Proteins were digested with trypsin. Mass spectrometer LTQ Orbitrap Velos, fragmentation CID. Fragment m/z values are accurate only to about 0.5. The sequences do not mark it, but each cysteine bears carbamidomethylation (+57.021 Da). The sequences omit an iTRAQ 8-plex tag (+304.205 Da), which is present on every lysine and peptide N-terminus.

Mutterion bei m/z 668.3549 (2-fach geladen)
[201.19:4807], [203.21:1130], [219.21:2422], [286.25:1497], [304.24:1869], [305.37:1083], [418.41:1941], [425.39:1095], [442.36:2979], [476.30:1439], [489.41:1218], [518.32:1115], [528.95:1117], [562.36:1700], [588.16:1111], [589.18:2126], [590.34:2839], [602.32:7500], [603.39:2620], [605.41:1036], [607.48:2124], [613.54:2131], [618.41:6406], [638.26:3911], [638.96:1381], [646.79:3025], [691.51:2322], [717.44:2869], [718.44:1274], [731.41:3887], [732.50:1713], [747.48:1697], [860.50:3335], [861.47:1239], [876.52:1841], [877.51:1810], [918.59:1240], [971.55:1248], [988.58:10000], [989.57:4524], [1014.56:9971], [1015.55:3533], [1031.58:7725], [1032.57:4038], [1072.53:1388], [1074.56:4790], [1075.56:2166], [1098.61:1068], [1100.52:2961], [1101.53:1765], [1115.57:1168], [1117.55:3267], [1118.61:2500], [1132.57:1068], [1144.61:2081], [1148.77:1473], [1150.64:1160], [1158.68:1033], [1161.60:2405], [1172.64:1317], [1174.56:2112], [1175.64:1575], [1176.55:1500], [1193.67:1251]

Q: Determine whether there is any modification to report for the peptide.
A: No modifications to list.

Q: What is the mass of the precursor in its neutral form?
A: 1334.695 Da; that is (m/z − 1.00728) times 2.

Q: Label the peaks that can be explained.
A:
ion	m/z
y2-18 or y4-18^2	286.25
y2	304.24
b1	418.41
y3-18	442.36
b2	489.41
y4	589.18
a3	590.34
b3	618.41
b4	747.48
b5	876.52
y7	918.59
b6-18	1014.56
b6-18 M+1	1015.55
b7-17	1144.61
b7	1161.60

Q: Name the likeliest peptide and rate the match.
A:
1. LAEEERER - strong

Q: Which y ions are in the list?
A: y2, y4 and y7.

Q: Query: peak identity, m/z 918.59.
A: Ion y7 is the peak at m/z 918.59: the last 7 residues (AEEERER), charge 1+.

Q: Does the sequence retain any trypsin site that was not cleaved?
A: 1: after R6.

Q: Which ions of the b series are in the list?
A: b1, b2, b3, b4, b5 and b7.